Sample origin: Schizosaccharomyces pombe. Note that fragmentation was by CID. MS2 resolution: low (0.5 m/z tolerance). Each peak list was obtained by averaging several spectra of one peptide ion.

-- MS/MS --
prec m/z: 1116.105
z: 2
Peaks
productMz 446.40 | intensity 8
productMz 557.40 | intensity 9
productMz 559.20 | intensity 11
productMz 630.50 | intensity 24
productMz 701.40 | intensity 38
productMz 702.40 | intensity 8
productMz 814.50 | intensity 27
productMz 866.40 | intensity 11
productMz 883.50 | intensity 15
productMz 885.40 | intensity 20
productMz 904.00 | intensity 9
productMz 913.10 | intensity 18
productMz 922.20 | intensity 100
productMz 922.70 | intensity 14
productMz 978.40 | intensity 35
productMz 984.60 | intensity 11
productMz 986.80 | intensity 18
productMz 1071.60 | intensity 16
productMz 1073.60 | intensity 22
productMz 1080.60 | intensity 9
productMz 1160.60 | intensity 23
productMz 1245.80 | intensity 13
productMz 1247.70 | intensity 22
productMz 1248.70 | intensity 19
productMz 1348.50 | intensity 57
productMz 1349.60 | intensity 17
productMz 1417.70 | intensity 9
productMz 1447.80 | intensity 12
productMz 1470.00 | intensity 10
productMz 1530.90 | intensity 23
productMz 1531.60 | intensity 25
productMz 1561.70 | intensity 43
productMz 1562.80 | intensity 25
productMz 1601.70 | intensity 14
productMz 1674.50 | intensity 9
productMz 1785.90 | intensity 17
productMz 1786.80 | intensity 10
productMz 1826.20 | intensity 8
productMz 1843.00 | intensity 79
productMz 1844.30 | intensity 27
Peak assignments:
y4: 446.40
b6: 557.40
y5: 559.20
y6: 630.50
y7: 701.40
y7 13C: 702.40
y8: 814.50
b9-NH3: 866.40
b9: 883.50
y9: 885.40
y19-H2O++: 913.10
y19++: 922.20
y20++: 978.40
b10: 984.60
y10: 986.80
b11: 1071.60
y11: 1073.60
y12: 1160.60
b13: 1245.80
y13: 1247.70
y13 13C: 1248.70
y14: 1348.50
y14 13C: 1349.60
b15: 1417.70
y15: 1447.80
b16: 1530.90
y16: 1561.70
y16 13C: 1562.80
b17: 1601.70
b19: 1785.90
b19 13C: 1786.80
y19: 1843.00
Possible identities:
1. GFAIPAINVTSSSTAIAALEAAR (prob. 99%)
Modifications: none | Cleavages seen: 16 of 22 | Protein's organism: Schizosaccharomyces pombe | Stretches of unproven order: G1-A3, P5-A6, E20-R23